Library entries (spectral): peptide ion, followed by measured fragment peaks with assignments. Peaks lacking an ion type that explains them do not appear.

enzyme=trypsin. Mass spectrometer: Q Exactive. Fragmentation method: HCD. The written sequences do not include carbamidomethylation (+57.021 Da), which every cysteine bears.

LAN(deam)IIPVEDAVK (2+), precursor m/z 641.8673
-----
[129.102,364] y1-H2O
[130.086,83] y1-NH3
[143.118,78] int(AV-CO)
[147.113,164] y1
[157.134,262] a2
[169.133,123] int(PV-CO)
[171.113,58] int(AV)
[185.129,223] b2
[187.072,45] int(AN(deam))
[197.129,82] int(PV)
[199.181,131] int(II-CO)
[201.124,358] int(N(deam)I-CO)
[227.175,87] int(II)
[229.118,101] int(N(deam)I)
[272.161,50] a3
[300.155,999] b3
[317.218,85] y3
[326.172,108] int(PVE)
[342.202,68] int(N(deam)II)
[385.244,352] a4
[413.240,237] b4
[432.245,76] y4
[441.199,136] int(PVED)
[512.235,248] int(PVEDA)
[561.291,95] y5
[611.302,150] int(PVEDAV)
[757.408,701] y7
[870.493,161] y8
[983.584,43] y9
[1098.599,120] y10
-----
ID confidence: 0.99

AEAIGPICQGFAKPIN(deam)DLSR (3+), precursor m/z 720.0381
-----
[120.081,253] immonium F
[133.043,174] immonium C(cam)
[173.092,454] a2
[175.119,240] y1
[201.087,999] b2
[268.165,86] int(IGP)
[272.124,617] b3
[375.235,272] y3
[490.262,384] y4
[605.288,269] y5
[753.871,126] y13++
[815.426,544] y7
[858.942,113] y15++
[887.455,194] y16++
[1014.563,149] y9
[1218.644,174] y11
-----
ID confidence: 0.99

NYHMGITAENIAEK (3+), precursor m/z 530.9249
-----
[129.103,999] y1-H2O
[130.087,438] y1-NH3
[136.076,242] immonium Y
[147.113,833] y1
[258.145,311] y2-H2O
[276.156,189] y2
[315.129,174] int(AEN)
[339.168,142] int(ENI-H2O)
[347.193,490] y3
[357.177,126] int(ENI)
[397.163,171] b3-H2O
[415.171,277] b3
[428.214,144] int(AENI)
[460.277,172] y4
[546.209,118] b4
[574.322,311] y5
[586.210,122] b5-NH3
[603.234,370] b5
[688.320,159] a6
[716.318,187] b6
[774.398,278] y7
[875.446,125] y8
-----
ID confidence: 0.99

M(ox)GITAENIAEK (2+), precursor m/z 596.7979
-----
[129.103,791] y1-H2O
[130.087,275] y1-NH3
[141.066,220] b2-CH4SO
[145.097,108] int(TA-CO)
[147.113,387] y1
[173.092,99] int(TA)
[177.070,299] a2
[200.139,89] int(NI-CO)
[201.087,76] int(AE)
[205.064,743] b2
[228.135,135] int(NI)
[244.093,127] int(EN)
[254.150,532] b3-CH4SO
[258.145,186] y2-H2O
[276.156,88] y2
[290.154,231] a3
[300.136,80] b3-H2O
[315.131,118] int(AEN)
[318.148,778] b3
[347.193,469] y3
[357.176,85] int(ENI)
[401.184,106] b4-H2O
[416.177,157] int(TAEN)
[428.213,69] int(AENI)
[460.279,127] y4
[574.322,199] y5
[703.365,211] y6
[774.397,278] y7
[875.447,999] y8
[988.542,65] y9
[1045.555,117] y10
-----
ID confidence: 0.90
Next best: M(ox)GITAENLAEK (confidence 0.05)